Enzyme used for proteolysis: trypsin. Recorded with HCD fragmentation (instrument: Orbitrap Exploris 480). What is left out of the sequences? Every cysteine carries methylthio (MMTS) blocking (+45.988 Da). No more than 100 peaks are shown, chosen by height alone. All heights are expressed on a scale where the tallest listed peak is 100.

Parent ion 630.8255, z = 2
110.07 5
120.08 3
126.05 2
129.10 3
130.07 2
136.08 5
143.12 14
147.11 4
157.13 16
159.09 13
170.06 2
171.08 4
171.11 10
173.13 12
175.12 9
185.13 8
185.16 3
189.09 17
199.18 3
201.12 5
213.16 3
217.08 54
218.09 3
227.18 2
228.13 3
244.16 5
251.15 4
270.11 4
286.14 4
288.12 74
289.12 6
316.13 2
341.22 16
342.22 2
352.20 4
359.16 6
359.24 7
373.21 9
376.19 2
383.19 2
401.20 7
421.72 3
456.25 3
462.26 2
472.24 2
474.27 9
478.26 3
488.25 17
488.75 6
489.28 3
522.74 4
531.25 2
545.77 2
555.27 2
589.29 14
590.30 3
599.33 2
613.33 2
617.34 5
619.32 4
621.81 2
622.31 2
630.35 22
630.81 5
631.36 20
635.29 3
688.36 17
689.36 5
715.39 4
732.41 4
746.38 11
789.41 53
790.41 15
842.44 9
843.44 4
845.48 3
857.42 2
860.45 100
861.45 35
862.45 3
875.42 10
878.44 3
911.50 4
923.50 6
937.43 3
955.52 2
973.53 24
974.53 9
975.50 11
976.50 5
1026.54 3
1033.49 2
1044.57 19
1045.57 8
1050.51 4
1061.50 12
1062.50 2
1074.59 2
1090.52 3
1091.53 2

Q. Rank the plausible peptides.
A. SEAIATVDDAIR (99%)

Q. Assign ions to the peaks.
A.
* 157.13 = internal AI-CO
* 173.13 = internal TV-CO
* 175.12 = y1
* 185.13 = internal AI
* 189.09 = a2
* 201.12 = internal TV
* 217.08 = b2
* 218.09 = b2 13C
* 270.11 = b3-H2O
* 288.12 = b3
* 289.12 = b3 13C
* 359.24 = y3
* 373.21 = a4
* 383.19 = b4-H2O
* 401.20 = b4
* 421.72 = y8-H2O²⁺
* 456.25 = y4-H2O
* 472.24 = b5
* 474.27 = y4
* 478.26 = y9-H2O²⁺
* 589.29 = y5
* 590.30 = y5 13C
* 622.31 = precursor-NH3²⁺
* 688.36 = y6
* 689.36 = y6 13C
* 789.41 = y7
* 790.41 = y7 13C
* 842.44 = y8-H2O
* 843.44 = y8-H2O 13C
* 860.45 = y8
* 861.45 = y8 13C
* 862.45 = y8 13C2
* 955.52 = y9-H2O
* 973.53 = y9
* 974.53 = y9 13C
* 1044.57 = y10
* 1045.57 = y10 13C
Probable co-eluting peptide: GLDPYNM[+15.9949]LPPK [z=2] - y1 147.11, b2 171.11, y2 244.16, b3 286.14, y3 341.22, y6 715.39, y7 878.44, y8 975.50, y9 1090.52